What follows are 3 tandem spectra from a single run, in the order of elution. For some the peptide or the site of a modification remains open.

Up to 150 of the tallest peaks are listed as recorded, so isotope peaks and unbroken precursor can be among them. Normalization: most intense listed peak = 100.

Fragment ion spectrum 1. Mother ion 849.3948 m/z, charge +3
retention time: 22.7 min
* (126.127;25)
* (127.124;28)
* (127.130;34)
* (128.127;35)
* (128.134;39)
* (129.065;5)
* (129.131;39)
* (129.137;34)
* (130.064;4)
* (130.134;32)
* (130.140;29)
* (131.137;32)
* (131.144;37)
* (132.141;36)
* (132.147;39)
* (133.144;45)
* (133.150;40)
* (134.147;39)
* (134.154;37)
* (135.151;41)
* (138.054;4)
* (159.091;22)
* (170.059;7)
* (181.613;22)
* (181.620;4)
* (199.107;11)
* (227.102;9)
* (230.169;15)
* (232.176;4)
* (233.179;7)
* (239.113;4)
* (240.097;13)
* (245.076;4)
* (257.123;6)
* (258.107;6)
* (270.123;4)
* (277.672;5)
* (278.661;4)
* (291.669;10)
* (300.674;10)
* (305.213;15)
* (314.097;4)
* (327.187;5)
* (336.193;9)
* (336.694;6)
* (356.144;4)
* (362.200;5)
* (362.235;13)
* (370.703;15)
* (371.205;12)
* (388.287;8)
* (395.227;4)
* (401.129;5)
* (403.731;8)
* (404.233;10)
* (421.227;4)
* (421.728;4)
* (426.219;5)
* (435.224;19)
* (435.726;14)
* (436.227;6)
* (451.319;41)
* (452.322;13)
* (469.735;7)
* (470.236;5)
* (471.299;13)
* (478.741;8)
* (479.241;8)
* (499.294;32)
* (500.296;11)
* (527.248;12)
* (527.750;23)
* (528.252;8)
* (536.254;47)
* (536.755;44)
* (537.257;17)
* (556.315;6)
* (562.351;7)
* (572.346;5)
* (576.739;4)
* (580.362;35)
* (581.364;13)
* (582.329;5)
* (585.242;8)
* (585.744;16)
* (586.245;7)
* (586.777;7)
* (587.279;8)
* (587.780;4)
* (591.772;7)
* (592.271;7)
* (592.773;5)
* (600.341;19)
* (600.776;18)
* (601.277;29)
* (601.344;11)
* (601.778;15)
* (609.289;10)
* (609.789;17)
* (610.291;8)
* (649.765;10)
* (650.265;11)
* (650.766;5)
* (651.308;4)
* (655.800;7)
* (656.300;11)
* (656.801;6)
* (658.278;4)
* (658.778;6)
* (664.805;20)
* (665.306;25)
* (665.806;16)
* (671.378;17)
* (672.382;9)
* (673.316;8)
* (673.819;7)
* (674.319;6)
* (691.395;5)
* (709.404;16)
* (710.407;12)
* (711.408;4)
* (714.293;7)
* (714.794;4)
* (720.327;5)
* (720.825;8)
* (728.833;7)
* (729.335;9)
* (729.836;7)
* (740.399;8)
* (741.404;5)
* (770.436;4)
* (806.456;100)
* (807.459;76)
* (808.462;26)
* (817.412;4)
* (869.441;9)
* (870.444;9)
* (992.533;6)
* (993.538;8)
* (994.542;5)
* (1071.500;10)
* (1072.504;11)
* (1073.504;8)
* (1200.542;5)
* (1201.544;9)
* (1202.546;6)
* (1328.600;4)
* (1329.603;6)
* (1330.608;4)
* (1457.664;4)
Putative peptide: [TMTpro]-GHTAS[Phospho]ESDEQQWPEEK[TMTpro] (very high)
Matched intensity: 79%; Order not fixed by the main ion series: S5-D8
Labelled peaks: tag reporter at 126.127, tag reporter at 127.124, tag reporter at 127.130, tag reporter at 128.127, tag reporter at 128.134, tag reporter at 129.131, tag reporter at 129.137, tag reporter at 130.134, tag reporter at 130.140, tag reporter at 131.137, tag reporter at 131.144, tag reporter at 132.141, tag reporter at 132.147, tag reporter at 133.144, tag reporter at 133.150, tag reporter at 134.147, tag reporter at 134.154, tag reporter at 135.151, imm W at 159.091, PE-CO internal at 199.107, PE internal at 227.102, HT internal at 239.113, EQ-H2O internal at 240.097, DE internal at 245.076, QQ internal at 257.123, EQ internal at 258.107, b3-H2O 2+ at 291.669, b3 2+ at 300.674, intact tag at 305.213, b4-H2O 2+ at 327.187, b4 2+ at 336.193, b4 2+ iso1 at 336.694, PEE internal at 356.144, b1 at 362.235, b5-H3PO4 2+ at 370.703, b5-H3PO4 2+ iso1 at 371.205, y4 2+ at 403.731, b6-H3PO4 2+ at 435.224, b6-H3PO4 2+ iso1 at 435.726, b6-H3PO4 2+ iso2 at 436.227, y1 at 451.319, y1 iso1 at 452.322, a2 at 471.299, b7-H3PO4 2+ at 478.741, b7-H3PO4 2+ iso1 at 479.241, b2 at 499.294, b2 iso1 at 500.296, b8-H3PO4 2+ at 536.254, b8-H3PO4 2+ iso1 at 536.755, b8-H3PO4 2+ iso2 at 537.257, y2-H2O at 562.351, a3 at 572.346, y2 at 580.362, y2 iso1 at 581.364, b3-H2O at 582.329, b8 2+ at 585.242, b3 at 600.341, b9-H3PO4 2+ at 600.776, b3 iso1 at 601.344, b9 2+ at 649.765, b9 2+ iso1 at 650.265, b9 2+ iso2 at 650.766, b10-H3PO4 2+ at 664.805, b10-H3PO4 2+ iso1 at 665.306, b10-H3PO4 2+ iso2 at 665.806, b4 at 671.378, b4 iso1 at 672.382, y3-H2O at 691.395, y3 at 709.404, y3 iso1 at 710.407, y3 iso2 at 711.408, b11-H3PO4 2+ at 728.833, b11-H3PO4 2+ iso1 at 729.335, b11-H3PO4 2+ iso2 at 729.836, b5-H3PO4 at 740.399, b5-H3PO4 iso1 at 741.404, y4 at 806.456, y4 iso1 at 807.459, y4 iso2 at 808.462, b6-H3PO4 at 869.441, b6-H3PO4 iso1 at 870.444, y5 at 992.533, b8-H3PO4 at 1071.500, b8-H3PO4 iso1 at 1072.504, b8-H3PO4 iso2 at 1073.504, b9-H3PO4 at 1200.542, b10-H3PO4 at 1328.600, b10-H3PO4 iso1 at 1329.603, b10-H3PO4 iso2 at 1330.608

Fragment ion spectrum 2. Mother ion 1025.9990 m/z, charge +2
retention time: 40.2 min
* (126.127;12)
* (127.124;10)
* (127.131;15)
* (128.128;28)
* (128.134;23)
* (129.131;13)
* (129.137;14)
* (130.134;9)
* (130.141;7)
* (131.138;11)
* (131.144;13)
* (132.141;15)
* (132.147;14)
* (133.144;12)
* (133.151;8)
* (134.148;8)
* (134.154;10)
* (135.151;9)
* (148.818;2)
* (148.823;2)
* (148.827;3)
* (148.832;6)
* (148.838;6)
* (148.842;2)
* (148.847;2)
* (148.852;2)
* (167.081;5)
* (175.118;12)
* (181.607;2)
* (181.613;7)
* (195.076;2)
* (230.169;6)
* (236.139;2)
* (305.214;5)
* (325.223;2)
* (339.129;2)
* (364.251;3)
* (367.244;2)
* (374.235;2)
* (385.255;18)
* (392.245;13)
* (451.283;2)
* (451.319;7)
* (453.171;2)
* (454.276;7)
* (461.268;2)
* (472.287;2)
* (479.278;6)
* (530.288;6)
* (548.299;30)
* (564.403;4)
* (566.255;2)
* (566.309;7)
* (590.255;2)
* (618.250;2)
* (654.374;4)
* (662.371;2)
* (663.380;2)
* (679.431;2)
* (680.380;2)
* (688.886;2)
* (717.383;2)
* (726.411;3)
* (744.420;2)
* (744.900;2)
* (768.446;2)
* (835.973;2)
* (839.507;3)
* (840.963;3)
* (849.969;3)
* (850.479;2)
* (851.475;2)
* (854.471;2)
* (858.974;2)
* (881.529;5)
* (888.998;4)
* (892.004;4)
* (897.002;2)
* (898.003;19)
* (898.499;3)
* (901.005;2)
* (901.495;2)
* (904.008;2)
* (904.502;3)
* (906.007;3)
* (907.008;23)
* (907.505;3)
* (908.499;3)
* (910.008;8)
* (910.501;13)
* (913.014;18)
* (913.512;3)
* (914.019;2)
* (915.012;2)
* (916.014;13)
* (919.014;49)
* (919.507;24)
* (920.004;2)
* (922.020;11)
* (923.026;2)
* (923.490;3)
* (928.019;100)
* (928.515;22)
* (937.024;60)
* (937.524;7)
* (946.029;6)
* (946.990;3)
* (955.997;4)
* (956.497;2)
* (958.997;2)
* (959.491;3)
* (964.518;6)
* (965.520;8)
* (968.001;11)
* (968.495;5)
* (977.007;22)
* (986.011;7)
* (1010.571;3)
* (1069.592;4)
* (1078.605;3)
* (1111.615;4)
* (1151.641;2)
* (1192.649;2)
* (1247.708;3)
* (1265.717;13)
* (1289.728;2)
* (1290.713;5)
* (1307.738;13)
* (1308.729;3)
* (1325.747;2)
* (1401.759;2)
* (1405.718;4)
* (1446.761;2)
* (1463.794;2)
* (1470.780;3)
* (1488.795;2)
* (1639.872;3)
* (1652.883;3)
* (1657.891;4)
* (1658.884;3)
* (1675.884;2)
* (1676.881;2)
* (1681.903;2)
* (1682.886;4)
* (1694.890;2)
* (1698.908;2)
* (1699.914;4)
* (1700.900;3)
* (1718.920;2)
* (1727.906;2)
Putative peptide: [TMTpro]-SSS[Phospho]PVTELASRS[Phospho]PIR (moderate); alternatively [TMTpro]-SSS[Phospho]PVTELAS[Phospho]RSPIR (very low)
Labelled peaks for the first candidate: tag reporter at 126.127, tag reporter at 127.124, tag reporter at 127.131, tag reporter at 128.128, tag reporter at 128.134, tag reporter at 129.131, tag reporter at 129.137, tag reporter at 130.134, tag reporter at 130.141, tag reporter at 131.138, tag reporter at 131.144, tag reporter at 132.141, tag reporter at 132.147, tag reporter at 133.144, tag reporter at 133.151, tag reporter at 134.148, tag reporter at 134.154, tag reporter at 135.151, y1 at 175.118, intact tag at 305.214, a1 at 364.251, y3-H2O at 367.244, y3 at 385.255, b1 at 392.245, a2 at 451.283, y4-H3PO4 at 454.276, b2-H2O at 461.268, b2 at 479.278, b3-H3PO4 at 548.299, y12-H3PO4 2+ at 654.374, b5-H3PO4 at 744.420, y7-H3PO4 at 768.446, y8-H3PO4 at 881.529, parent-H3PO4 2+ at 977.007, y9-H3PO4 at 1010.571, y10-H3PO4 at 1111.615, y12-H3PO4 at 1307.738, b11-H3PO4 at 1401.759, y12 at 1405.718

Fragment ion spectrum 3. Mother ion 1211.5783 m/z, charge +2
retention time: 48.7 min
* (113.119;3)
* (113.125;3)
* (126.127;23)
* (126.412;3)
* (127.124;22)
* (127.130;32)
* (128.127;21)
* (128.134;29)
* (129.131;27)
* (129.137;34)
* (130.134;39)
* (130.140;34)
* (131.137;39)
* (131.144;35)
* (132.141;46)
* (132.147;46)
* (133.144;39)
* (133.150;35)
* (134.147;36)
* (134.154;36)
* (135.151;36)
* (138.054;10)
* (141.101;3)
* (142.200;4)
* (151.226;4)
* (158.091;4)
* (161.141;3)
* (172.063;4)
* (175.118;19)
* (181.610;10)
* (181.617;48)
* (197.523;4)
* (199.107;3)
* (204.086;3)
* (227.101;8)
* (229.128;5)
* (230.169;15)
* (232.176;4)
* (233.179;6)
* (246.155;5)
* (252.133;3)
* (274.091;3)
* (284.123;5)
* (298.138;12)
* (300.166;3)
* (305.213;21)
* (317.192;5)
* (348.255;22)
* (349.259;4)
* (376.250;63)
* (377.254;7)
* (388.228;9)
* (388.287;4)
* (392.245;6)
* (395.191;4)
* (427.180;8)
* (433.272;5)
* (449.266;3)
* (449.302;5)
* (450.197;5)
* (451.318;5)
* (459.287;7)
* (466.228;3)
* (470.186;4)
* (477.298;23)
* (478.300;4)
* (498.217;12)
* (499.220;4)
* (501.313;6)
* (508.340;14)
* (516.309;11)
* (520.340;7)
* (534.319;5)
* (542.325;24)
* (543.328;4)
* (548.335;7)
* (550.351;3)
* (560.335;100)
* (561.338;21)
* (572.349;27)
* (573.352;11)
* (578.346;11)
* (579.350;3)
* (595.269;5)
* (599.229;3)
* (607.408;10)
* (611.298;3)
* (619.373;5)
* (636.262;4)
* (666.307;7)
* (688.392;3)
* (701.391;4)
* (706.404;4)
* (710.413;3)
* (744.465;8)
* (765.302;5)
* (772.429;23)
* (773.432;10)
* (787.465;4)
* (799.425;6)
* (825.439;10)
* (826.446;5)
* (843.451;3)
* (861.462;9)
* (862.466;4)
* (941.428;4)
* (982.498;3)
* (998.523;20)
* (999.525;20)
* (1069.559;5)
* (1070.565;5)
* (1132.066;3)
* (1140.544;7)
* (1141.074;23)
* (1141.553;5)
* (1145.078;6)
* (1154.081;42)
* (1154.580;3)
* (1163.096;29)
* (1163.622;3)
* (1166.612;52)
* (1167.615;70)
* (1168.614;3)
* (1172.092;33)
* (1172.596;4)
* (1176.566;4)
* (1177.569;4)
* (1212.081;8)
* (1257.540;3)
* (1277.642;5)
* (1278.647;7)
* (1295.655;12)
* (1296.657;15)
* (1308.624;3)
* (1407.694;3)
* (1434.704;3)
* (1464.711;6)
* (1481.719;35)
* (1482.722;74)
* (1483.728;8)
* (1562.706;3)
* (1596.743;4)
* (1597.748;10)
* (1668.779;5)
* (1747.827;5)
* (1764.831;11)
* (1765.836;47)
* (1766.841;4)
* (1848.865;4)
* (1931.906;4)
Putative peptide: [TMTpro]-ATT[Phospho]PADGEEPAPEAEALAAAR (very high)
Matched intensity: 66%; Order not fixed by the main ion series: P4-A5, G7-E8, P12-E13
Labelled peaks: tag reporter at 126.127, tag reporter at 127.124, tag reporter at 127.130, tag reporter at 128.127, tag reporter at 128.134, tag reporter at 129.131, tag reporter at 129.137, tag reporter at 130.134, tag reporter at 130.140, tag reporter at 131.137, tag reporter at 131.144, tag reporter at 132.141, tag reporter at 132.147, tag reporter at 133.144, tag reporter at 133.150, tag reporter at 134.147, tag reporter at 134.154, tag reporter at 135.151, y1-NH3 at 158.091, y1 at 175.118, y2-NH3 at 229.128, y2 at 246.155, PAD internal at 284.123, EPA internal at 298.138, y3-NH3 at 300.166, intact tag at 305.213, y3 at 317.192, a1 at 348.255, a1 iso1 at 349.259, b1 at 376.250, b1 iso1 at 377.254, y4 at 388.228, EPAP internal at 395.191, EEPA internal at 427.180, a2 at 449.302, b2-H2O at 459.287, PAPEA internal at 466.228, PADGE internal at 470.186, b2 at 477.298, b2 iso1 at 478.300, PEAEA internal at 498.217, PEAEA internal iso1 at 499.220, y5 at 501.313, b3-H3PO4 at 560.335, b3-H3PO4 iso1 at 561.338, y6 at 572.349, y6 iso1 at 573.352, PAPEAE internal at 595.269, PADGEE internal at 599.229, PEAEAL internal at 611.298, y7 at 701.391, y8 at 772.429, y8 iso1 at 773.432, b6-H3PO4 at 843.451, b6 at 941.428, y10 at 998.523, y10 iso1 at 999.525, y11 at 1069.559, y11 iso1 at 1070.565, y12 at 1166.612, y12 iso1 at 1167.615, y12 iso2 at 1168.614, y13-H2O at 1277.642, y13-H2O iso1 at 1278.647, y13 at 1295.655, y13 iso1 at 1296.657, y15 at 1481.719, y16 at 1596.743, y18 at 1764.831

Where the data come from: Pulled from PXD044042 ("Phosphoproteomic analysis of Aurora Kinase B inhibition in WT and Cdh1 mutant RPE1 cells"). This sample is of Homo sapiens origin. The study asks how inhibition of Aurora kinase B with barasertib changes protein phosphorylation in wild-type and Cdh1 mutant RPE1 cells. Conditions were multiplexed with TMT16 labelling, and phosphopeptides were enriched and analysed; both runs hold the pooled labelled mix. Sample conditions: strain: RPE1; material: cells; tmt mix: wild type and Cdh1 mutant, barasertib and untreated. The proteins had been digested by trypsin. The instrument was Orbitrap Eclipse, and the fragmentation method was HCD.